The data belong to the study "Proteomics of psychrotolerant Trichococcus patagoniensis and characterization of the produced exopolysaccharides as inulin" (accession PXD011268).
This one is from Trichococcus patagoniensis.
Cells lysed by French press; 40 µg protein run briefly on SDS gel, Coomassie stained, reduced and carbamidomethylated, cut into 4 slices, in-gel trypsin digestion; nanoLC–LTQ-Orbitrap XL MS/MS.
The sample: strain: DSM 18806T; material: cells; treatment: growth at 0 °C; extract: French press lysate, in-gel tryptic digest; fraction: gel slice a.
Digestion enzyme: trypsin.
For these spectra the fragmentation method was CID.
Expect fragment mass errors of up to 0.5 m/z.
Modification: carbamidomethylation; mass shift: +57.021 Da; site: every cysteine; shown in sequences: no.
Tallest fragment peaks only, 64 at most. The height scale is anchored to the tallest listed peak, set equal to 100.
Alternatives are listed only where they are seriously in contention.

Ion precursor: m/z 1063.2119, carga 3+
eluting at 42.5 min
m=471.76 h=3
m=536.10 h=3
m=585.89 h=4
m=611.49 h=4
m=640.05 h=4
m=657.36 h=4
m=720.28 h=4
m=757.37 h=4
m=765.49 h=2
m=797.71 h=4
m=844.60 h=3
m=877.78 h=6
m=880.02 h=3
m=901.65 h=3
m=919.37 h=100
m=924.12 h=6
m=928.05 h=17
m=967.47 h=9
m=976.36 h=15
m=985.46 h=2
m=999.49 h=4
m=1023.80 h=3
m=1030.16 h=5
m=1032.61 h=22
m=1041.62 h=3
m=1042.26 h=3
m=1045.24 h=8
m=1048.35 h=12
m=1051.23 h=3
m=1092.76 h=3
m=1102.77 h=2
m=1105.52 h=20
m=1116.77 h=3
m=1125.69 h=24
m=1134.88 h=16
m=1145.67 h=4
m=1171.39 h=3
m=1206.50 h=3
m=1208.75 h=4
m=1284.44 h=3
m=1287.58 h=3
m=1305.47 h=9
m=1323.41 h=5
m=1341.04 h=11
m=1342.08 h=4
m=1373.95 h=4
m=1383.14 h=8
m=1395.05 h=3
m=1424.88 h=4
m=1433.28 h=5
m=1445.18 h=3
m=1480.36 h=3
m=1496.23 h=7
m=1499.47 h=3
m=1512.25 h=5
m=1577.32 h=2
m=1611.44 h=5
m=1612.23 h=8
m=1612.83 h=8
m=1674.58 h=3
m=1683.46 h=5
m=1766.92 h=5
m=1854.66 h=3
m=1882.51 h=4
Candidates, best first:
#1 NLATGSNVEVGEAVGTIAAQSIGEPGTQLTM(ox)R: 99%
Mods: oxidation on M31
Theoretical neutral mass: 3186.5827 Da
Precursor error: +9.8 ppm
Bonds covered: 13 of 31
Source protein: DNA-directed RNA polymerase subunit beta' (rpoC, A0A2T5IJC0)
Protein positions: 906-937
Precursor neutral mass: 3186.614 Da
Order taken from the database: N1-A3, T4-V8, E9-E12, A13-V14, G15-T16, S21-I22, P25-Q28, T30-R32
Annotation: [(536.10, "y4"), (757.37, "b8"), (877.78, "b19^2+"), (919.37, "y8"), (924.12, "y18^2+"), (967.47, "b10-18"), (976.36, "b21-18^2+"), (1048.35, "y9"), (1105.52, "y10"), (1134.88, "b24^2+"), (1171.39, "b12"), (1287.58, "y12-18"), (1305.47, "y12"), (1383.14, "b29^2+"), (1445.18, "y29^2+"), (1499.47, "b16"), (1612.83, "b17")]